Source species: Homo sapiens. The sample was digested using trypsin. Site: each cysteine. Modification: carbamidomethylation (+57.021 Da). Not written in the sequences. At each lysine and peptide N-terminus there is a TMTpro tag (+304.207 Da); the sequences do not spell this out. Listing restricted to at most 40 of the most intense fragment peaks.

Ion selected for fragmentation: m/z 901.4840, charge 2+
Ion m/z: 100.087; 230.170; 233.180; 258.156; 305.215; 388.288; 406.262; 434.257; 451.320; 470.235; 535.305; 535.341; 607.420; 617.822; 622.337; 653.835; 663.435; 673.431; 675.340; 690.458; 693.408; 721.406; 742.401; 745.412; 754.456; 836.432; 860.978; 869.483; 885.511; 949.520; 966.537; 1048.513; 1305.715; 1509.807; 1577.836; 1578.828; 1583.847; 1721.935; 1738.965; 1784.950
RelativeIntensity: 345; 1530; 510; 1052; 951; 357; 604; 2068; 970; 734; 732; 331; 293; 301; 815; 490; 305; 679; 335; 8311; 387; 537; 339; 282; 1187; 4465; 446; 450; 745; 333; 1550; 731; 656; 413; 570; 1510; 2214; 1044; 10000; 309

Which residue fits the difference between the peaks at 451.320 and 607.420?
The spacing comes out at 156.100. That corresponds to arginine (R), residue mass 156.101.

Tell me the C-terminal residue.
K = lysine.

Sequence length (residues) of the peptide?
10 amino acid residues.

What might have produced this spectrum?
ETSVDPDM(+15.99)RK (prob. 99%)

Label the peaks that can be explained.
ion	m/z
y3-CH4SO	690.458
b5	836.432
b1	434.257
y5	966.537
y3	754.456
y1	451.320
whole tag	305.215
b3	622.337
b2	535.305
b7	1048.513
a1	406.262
b4	721.406
y4	869.483
a4	693.408
y2	607.420